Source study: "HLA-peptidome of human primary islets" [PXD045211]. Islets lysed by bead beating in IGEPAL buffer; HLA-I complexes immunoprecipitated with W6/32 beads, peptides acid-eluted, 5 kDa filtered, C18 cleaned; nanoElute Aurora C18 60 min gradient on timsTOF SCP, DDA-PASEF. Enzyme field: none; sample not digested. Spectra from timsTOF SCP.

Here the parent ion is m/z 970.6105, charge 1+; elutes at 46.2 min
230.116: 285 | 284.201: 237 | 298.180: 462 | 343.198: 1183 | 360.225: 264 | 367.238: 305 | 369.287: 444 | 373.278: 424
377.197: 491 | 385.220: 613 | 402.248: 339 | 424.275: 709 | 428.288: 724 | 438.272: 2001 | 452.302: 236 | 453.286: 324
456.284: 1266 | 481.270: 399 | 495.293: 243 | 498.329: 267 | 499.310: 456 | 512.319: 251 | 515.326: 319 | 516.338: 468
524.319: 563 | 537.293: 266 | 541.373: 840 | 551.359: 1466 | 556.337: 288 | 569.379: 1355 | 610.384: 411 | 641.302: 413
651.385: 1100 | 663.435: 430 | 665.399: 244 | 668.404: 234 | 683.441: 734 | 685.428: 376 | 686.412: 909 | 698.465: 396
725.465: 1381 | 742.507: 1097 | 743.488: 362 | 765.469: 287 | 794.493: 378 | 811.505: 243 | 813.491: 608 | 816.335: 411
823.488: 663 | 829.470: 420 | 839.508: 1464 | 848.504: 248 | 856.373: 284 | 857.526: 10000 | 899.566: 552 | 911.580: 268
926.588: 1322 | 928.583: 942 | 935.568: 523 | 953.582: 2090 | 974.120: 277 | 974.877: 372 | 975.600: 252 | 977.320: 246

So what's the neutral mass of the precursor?
Evaluating 1 × (m/z − 1.00728) gives 969.603 Da.

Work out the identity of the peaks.
* 402.248 = y3 +RNL
* 515.326 = y4 +I
* 685.428 = y6 +GL
* 899.566 = y8 +TI
* 343.198 = b4
* 456.284 = b5 +L
* 569.379 = b6 +I
* 725.465 = b7 +R
* 839.508 = b8 +N
* 668.404 = y6-NH3
* 438.272 = b5-H2O
* 551.359 = b6-H2O
* 428.288 = a5
* 541.373 = a6
* 811.505 = a8
* 953.582 = p-NH3
* 284.201 = internal IGL

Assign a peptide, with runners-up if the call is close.
1. ATIGLIRNL (confidence 99%)

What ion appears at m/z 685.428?
It is y6 at m/z 685.428: the last 6 residues (GLIRNL), charge 1+.

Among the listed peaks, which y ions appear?
y3, y4, y6 and y8.

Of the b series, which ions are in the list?
b4, b5, b6, b7 and b8.